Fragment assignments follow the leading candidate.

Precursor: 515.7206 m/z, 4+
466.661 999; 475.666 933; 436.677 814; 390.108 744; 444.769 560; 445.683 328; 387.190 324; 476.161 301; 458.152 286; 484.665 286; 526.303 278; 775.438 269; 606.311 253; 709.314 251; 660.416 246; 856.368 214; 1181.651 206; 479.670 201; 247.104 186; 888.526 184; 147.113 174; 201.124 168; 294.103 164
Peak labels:
* 147.11 = y1
* 660.42 = y6
* 775.44 = y7
* 888.53 = y8
* 444.77 = y8++
* 526.30 = y9++
* 606.31 = y10++
* 390.11 = b3
* 387.19 = internal LDSA
Candidate peptides:
#1 DNC(+57.02)PC(+57.02)SDC(+57.02)YLDSAKARK [0.90]
Molecular formula: C81H130N26O31S3
Mass error: -1.2 ppm
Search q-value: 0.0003
From protein: Gamma-butyrobetaine dioxygenase (BBOX1, O75936)
Neutral mass: 2058.853 Da

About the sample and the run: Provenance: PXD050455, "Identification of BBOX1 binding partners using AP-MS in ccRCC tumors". Organism of origin: Homo sapiens. Sample conditions: material: cell-derived xenograft tumor; extract: HA-agarose immunoprecipitate, tryptic digest. Digested with trypsin. Acquired on Q Exactive HF with HCD.